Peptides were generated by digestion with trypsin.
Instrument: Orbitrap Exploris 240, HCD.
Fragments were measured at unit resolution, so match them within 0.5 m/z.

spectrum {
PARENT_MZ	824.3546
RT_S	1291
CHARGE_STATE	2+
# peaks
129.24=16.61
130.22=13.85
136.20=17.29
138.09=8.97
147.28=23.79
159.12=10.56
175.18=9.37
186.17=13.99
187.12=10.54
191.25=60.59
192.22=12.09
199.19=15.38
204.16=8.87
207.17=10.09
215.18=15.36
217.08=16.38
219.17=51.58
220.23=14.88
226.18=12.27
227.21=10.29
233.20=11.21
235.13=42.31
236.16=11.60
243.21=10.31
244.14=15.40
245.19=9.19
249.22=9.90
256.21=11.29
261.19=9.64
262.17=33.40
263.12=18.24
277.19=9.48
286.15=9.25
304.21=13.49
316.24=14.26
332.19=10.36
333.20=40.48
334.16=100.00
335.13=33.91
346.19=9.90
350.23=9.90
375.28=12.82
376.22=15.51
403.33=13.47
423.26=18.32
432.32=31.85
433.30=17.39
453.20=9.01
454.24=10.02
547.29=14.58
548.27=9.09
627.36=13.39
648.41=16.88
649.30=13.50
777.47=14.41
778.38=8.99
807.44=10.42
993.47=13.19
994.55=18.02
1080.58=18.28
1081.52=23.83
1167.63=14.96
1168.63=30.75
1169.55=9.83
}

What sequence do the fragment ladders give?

With a charge of 2+, the precursor at m/z 824.3546 amounts to 1646.695 Da as a neutral molecule.

y fragments, read from the C-terminus, starting with one water and one proton (19.018):
y1 147.28: +128.26 = K/Q
y2 262.17: +114.89 = D
y3 333.20: +71.03 = A
y4 432.32: +99.12 = V
y5 547.29: +114.97 = D
y6 648.41: +101.12 = T
y7 777.47: +129.06 = E
y9 993.47: +216.00 = a gap that could be C + L/I, or D + T, or E + S
y10 1080.58: +87.11 = S
y11 1167.63: +87.05 = S
Difference between MH+ and the last y ion: 480.07 = an unread stretch

The b series goes from the N-terminus, and its starting value is a proton (1.007):
b2 219.17: +218.16 = a gap that could be A + F, or A + M(+15.99), or C + D, or M + S
b3 334.16: +114.99 = D

The complement of y 1167.63 lies 146.92 from b 334.16: F

Reading, N- to C-terminus: [218.16 Da]DFSS[216.00 Da]ETDVAD(K/Q) (unresolved stretches are given as masses).

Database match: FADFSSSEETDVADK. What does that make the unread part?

FA accounts for the 218.16 gap (calc. 218.106).
SE accounts for the 216.00 gap (calc. 216.075).
Peptide mass: 1646.695 Da (calculated).

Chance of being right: 0.99
Ions assigned: y1+ = 147.28, y2+ = 262.17, y3+ = 333.20, y4+ = 432.32, y5+ = 547.29, y6+ = 648.41, y7+ = 777.47, y9+ = 993.47, y10+ = 1080.58, y11+ = 1167.63, b2+ = 219.17, b3+ = 334.16, y1-H2O+ = 129.24, a2+ = 191.25, a4+ = 453.20, a6+ = 627.36, b3-H2O+ or y3-NH3+ = 316.24, y7+ 13C = 778.38